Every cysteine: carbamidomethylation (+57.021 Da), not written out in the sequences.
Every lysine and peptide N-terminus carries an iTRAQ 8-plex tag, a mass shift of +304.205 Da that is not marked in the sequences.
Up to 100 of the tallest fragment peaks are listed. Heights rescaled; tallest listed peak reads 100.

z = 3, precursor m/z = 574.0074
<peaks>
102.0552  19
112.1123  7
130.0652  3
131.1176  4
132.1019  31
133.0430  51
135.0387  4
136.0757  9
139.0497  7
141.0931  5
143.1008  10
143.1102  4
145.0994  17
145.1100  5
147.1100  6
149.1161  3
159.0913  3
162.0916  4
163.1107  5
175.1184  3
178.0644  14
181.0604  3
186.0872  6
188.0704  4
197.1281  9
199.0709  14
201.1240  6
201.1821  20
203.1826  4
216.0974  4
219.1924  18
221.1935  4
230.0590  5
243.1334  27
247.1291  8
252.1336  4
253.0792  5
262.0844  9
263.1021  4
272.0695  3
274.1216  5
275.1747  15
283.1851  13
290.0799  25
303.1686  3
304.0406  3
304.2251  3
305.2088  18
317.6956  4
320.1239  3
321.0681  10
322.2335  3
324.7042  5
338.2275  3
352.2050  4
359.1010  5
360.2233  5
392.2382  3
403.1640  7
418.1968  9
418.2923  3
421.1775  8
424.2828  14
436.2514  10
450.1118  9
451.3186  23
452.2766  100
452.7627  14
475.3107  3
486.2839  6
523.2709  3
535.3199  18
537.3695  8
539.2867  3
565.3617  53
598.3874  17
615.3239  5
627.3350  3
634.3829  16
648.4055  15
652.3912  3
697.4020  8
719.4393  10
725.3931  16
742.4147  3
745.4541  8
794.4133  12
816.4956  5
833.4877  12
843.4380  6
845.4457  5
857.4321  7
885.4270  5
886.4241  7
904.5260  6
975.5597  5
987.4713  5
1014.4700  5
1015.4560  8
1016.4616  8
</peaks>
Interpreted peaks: 436.2514 -> b1; 451.3186 -> y1; 535.3199 -> b2; 598.3874 -> y2; 648.4055 -> b3; 719.4393 -> b4; 745.4541 -> y3; 816.4956 -> y4; 833.4877 -> b5; 904.5260 -> b6; 975.5597 -> b7
Sequences that fit:
  MVLANAAFFK, fairly high, 90%
Mods: only the fixed ones
Calculated monoisotopic mass: 1719.0003 Da
Mass error: +0.0 ppm
Backbone bonds with an ion: 9 of 9
From protein: Putative serine proteinase inhibitor (C7M84_024019, A0A423U2A4)
Residues: 241-250
Precursor neutral mass: 1719.000 Da
Residues whose order the peaks leave open: none

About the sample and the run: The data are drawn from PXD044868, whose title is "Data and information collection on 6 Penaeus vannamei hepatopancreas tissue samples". The sample derives from Penaeus vannamei. Sample conditions: material: hepatopancreas; treatment: white spot syndrome virus infection; time: 12 h post infection. The sample was digested using trypsin. Data acquired on Q Exactive HF.